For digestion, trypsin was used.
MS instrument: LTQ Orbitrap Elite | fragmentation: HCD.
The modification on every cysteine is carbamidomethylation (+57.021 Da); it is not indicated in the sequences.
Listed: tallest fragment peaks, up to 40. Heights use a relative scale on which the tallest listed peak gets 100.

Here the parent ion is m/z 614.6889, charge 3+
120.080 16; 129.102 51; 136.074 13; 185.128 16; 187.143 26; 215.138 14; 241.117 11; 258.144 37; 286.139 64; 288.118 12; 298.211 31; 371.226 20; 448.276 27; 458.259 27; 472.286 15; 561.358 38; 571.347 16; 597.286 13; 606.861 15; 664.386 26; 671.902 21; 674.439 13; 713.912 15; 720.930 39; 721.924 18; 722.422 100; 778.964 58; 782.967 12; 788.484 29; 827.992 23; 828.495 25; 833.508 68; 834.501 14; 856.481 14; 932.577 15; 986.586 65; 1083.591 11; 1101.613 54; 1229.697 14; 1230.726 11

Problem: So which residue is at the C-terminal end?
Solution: Lysine [K].

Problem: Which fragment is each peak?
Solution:
- 129.102: y1-H2O
- 187.143: int(IT-CO)
- 215.138: int(IT)
- 258.144: a3
- 286.139: b3
- 371.226: b7^2
- 448.276: y4
- 458.259: int(TLKD)
- 561.358: y5
- 671.902: y12^2
- 674.439: y6
- 713.912: y13-NH3^2
- 722.422: y13^2
- 778.964: y14^2
- 788.484: y7
- 856.481: b8
- 986.586: y9
- 1083.591: y10-H2O
- 1101.613: y10
- 1229.697: y11

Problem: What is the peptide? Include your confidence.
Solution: N[Deamidated]GLITLKDPTNILSTIK
Confidence: 0.90

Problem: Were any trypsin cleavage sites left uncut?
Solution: 1, on the C-terminal side of K7.

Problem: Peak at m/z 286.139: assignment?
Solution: The signal at m/z 286.139 is annotated b3: the first 3 residues (NGL), charge 1+.

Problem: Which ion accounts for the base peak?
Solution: The peak at m/z 722.422 comes from y13^2, that is, the last 13 residues (TLKDPTNILSTIK), charge 2+.